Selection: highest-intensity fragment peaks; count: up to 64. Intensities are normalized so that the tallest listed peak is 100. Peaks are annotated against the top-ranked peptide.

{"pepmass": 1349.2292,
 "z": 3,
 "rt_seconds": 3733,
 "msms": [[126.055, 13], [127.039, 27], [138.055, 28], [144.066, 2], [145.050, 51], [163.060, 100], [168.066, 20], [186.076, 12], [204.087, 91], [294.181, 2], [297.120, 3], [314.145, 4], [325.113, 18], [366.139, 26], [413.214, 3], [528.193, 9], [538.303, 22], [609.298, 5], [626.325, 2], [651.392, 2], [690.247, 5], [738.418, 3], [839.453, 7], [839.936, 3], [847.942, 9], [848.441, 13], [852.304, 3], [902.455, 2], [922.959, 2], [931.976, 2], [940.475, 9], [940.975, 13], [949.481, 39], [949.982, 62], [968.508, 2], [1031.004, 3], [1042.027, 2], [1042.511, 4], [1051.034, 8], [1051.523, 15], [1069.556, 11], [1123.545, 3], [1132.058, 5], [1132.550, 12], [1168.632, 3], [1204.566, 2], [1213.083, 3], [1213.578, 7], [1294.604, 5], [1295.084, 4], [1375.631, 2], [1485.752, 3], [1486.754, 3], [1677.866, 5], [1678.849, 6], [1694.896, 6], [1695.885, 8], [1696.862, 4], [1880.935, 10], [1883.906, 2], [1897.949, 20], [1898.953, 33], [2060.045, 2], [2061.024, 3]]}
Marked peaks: y2 294.181, y4 538.303, y5 651.392, y6 738.418, y8 968.508, y9 1069.556, y10 1168.632, b3 314.145, b4 413.214, b6 626.325, b3-NH3 297.120, b6-NH3 609.298, HexNAc fragment oxonium 138.055, HexNAc fragment oxonium 144.066, HexNAc-2H2O oxonium 168.066, HexNAc-H2O oxonium 186.076, HexNAc oxonium 204.087, HexHexNAc oxonium 366.139, Hex2HexNAc oxonium 528.193, Y0++ 847.942, Y1++ 949.481, Y4++ 1213.083, Y1 1897.949, Y0++ M+1 848.441, Y1++ M+1 949.982, Y4++ M+1 1213.578, Y1 M+1 1898.953
Peptide candidates: {"QGQVN[Glycan:HexNAc2Hex12]VTETSLPFFK": "highly likely"}
Molecular formula: C165H265N21O94; Monoisotopic mass: 4044.6602 Da; Error: +1.4 ppm; Matched intensity: 54%; Bond coverage: 9 of 14; Protein's organism: Aspergillus oryzae; Stretches of unproven order: Q1-Q3, E8-T9, P12-F13, F14-K15

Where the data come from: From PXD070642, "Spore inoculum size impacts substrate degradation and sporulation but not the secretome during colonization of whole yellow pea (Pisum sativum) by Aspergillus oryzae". Species listed for the study: Lathyrus oleraceus and Aspergillus oryzae RIB40. The sample: material: aqueous extract of colonized pea; time: 7 days; medium: whole yellow pea (solid-state fermentation). Protease: trypsin. The peptides were measured on Orbitrap Exploris 480.